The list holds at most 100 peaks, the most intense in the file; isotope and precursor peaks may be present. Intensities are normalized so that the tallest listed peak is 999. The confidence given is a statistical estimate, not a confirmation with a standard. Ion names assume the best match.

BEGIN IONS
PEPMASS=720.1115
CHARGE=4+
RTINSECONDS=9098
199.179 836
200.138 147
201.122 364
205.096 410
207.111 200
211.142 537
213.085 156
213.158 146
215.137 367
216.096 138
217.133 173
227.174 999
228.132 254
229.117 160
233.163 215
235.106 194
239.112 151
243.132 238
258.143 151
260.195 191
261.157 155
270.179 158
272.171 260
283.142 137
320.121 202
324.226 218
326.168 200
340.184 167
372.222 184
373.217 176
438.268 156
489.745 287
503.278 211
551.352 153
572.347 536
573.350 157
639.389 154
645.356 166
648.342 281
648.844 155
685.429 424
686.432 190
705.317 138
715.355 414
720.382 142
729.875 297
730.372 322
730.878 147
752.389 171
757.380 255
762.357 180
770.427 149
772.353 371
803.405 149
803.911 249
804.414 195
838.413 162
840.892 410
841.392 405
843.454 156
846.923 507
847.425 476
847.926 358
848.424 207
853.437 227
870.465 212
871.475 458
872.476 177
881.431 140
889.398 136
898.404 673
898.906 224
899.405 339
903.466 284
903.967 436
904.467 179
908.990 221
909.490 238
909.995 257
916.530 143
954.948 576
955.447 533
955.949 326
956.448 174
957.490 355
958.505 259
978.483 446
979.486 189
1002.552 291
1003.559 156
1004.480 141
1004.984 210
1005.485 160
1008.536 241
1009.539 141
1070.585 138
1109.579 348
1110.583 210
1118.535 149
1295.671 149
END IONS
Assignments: 205.096 b2, 260.195 y2, 320.121 b3, 503.278 y4, 705.317 y11^2, 715.355 y6, 757.380 b7, 840.892 y14^2, 841.392 y14^2 iso1, 853.437 y22^3, 870.465 b8, 889.398 y15-H2O^2, 898.404 y15^2, 898.906 y15^2 iso1, 899.405 y15^2 iso2, 954.948 y16^2, 955.447 y16^2 iso1, 955.949 y16^2 iso2, 956.448 y16^2 iso3, 1004.480 y17^2, 1004.984 y17^2 iso1, 1005.485 y17^2 iso2
Hits:
- GFDPLLNLVLDGTIEYMRDPDDQLK - 90%
PTMs: none
Chemical formula: C128H201N31O42S
Precursor error: -3.4 ppm
Cleavages seen: 11 of 24
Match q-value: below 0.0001
Source protein: U6 snRNA-associated Sm-like protein LSm7 (LSM7, A0A671YX64)
Taxon: Sparus aurata
Observed mass: 2876.417 Da
Order taken from the database: G1-F2, P4-N7, G12-I14, E15-D19, P20-D21, D22-Q23, L24-K25

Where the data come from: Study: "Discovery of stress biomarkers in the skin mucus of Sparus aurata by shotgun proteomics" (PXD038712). Sampled organism(s): Sparus aurata. The sample: material: skin mucus; treatment: hypoxia. The proteins underwent trypsin digestion. These spectra were measured on Q Exactive.